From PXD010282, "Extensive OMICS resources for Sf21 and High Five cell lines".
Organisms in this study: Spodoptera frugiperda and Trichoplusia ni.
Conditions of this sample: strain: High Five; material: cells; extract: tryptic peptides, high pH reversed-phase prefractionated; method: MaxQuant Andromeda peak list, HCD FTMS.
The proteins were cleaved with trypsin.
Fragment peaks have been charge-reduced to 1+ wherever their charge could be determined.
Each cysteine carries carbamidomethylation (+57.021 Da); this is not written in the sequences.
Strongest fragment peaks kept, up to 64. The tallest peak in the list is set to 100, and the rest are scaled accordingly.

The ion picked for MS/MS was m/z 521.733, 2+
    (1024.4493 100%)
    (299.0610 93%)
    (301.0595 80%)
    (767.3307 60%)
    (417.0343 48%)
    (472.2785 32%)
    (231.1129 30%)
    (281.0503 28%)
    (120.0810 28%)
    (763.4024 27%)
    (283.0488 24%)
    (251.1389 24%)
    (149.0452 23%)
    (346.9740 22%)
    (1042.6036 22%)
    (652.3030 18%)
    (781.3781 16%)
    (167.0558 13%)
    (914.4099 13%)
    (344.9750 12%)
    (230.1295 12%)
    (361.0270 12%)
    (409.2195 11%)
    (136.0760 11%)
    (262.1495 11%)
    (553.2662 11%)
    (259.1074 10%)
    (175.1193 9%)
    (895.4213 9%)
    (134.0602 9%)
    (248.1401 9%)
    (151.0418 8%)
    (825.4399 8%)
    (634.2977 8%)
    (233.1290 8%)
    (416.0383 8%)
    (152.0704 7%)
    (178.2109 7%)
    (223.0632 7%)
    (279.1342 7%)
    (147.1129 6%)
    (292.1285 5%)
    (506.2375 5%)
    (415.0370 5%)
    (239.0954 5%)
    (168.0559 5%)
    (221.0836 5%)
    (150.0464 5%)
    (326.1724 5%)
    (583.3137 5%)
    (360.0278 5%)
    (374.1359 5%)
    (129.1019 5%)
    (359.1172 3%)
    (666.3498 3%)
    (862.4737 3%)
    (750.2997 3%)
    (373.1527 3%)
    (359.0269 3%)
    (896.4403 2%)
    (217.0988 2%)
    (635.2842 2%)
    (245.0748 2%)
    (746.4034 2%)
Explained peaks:
  175.12 y1
  262.15 y2
  409.22 y3
  652.30 y5
  767.33 y6
  914.41 y7
  506.24 y4-NH3
  634.30 y5-H2O
  635.28 y5-NH3
  750.30 y6-NH3
  259.11 b2-NH3
  373.15 b3-H2O
  374.14 b3-NH3
  248.14 a2
  120.08 imm F
Putative IDs:
- QFDENFSR - 99%
Elemental formula: C45H63N13O16
Intensity explained: 20%
Bond coverage: 6 of 7
Protein match: Uncharacterized protein LOC113500044 (LOC113500044, A0A7E5W776)
Protein's organism: Trichoplusia ni